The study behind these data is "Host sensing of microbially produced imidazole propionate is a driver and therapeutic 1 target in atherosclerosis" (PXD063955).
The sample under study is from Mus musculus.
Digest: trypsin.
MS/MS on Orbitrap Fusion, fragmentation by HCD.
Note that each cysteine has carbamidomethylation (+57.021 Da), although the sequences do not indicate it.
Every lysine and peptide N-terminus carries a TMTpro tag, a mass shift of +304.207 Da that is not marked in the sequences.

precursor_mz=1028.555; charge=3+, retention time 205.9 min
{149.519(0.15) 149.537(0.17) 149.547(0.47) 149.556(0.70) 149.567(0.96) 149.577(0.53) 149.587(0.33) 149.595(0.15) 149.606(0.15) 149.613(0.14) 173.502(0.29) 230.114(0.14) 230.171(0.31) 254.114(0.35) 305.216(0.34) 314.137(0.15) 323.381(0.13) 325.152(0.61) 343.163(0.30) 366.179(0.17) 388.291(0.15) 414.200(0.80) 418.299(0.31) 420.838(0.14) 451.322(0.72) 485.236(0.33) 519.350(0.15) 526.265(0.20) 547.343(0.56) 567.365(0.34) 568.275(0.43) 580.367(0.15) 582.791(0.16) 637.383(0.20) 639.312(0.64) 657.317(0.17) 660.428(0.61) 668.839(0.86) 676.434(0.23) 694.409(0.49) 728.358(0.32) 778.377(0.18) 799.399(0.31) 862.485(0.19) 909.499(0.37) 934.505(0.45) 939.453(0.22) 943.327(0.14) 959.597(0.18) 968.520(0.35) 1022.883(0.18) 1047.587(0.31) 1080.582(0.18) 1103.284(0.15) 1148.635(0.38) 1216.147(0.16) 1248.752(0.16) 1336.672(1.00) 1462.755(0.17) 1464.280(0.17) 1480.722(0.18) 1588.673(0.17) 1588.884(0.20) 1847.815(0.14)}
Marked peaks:
451.322 y1
567.365 y4++
1248.752 y5
862.485 y9++
968.520 y11++
418.299 b1
547.343 b2
660.428 b3
934.505 b5
1047.587 b6
1148.635 b7
519.350 a2
1022.883 precursor-NH3+++
314.137 int. TPD
305.216 tag ion
Best candidate: LEICNLTPDTLTCDSYKK
Estimated confidence: 99%
Other contenders: none found
Modified residues: only the fixed ones; Elemental formula: C116[13C]21H226N26[15N]6O42S2; Intensity explained: 25%; Backbone bonds with an ion: 10 of 17; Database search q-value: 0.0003; Neutral mass: 3082.643 Da